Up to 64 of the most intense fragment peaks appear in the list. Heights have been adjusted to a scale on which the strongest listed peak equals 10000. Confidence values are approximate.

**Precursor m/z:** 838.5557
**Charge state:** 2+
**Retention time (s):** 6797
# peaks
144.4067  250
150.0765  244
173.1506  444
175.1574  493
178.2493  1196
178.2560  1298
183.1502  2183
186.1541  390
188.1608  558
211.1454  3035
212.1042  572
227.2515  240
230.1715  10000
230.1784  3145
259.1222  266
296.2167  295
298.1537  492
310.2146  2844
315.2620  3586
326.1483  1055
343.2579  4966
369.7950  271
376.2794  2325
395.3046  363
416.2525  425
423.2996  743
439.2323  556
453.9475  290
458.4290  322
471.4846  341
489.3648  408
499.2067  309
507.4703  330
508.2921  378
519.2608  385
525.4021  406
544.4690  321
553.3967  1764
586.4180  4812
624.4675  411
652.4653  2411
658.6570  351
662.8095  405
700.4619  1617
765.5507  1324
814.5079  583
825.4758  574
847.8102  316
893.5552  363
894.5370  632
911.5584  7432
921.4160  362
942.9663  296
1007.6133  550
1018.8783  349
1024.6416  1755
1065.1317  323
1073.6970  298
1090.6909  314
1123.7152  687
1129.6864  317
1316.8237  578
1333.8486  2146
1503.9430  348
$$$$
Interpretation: [TMT6plex]-IPIVLPNNPLK[TMT6plex]
Est. probability: 99%
Formula: C74[13C]8H140N16[15N]2O18
Precursor mass error: +9.9 ppm
Share of listed intensity explained: 77%
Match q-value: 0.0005
From protein: Beta-lactamase domain protein (Dhaf_4704, B8FXU8)
Location: 12-22
Species: Desulfitobacterium hafniense
Observed mass: 1675.097 Da
Residues the ladder does not order: P2-I3
Annotation: int PI-CO 183.1502 | int PI 211.1454 | int PN 212.1042 | intact tag 230.1715 | int PIV 310.2146 | a(1) 315.2620 | int PNN 326.1483 | b(1) 343.2579 | y(1) 376.2794 | int PIVL 423.2996 | int LPNN 439.2323 | y(2) 489.3648 | a(3) 525.4021 | b(3) 553.3967 | y(3) 586.4180 | a(4) 624.4675 | b(4) 652.4653 | y(4) 700.4619 | b(5) 765.5507 | y(5) 814.5079 | y(6)-NH3 894.5370 | y(6) 911.5584 | y(7)-NH3 1007.6133 | y(7) 1024.6416 | b(8) 1090.6909 | y(8) 1123.7152 | y(10)-NH3 1316.8237 | y(10) 1333.8486

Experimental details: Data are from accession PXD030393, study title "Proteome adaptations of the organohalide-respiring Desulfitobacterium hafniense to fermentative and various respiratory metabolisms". Species sampled: Desulfitobacterium hafniense DCB-2. The sample: strain: DCB-2; material: cells; extract: OFF-Gel peptide fraction; fraction: 12. The proteins underwent trypsin digestion. Spectra from Orbitrap Fusion Lumos, fragmentation method HCD.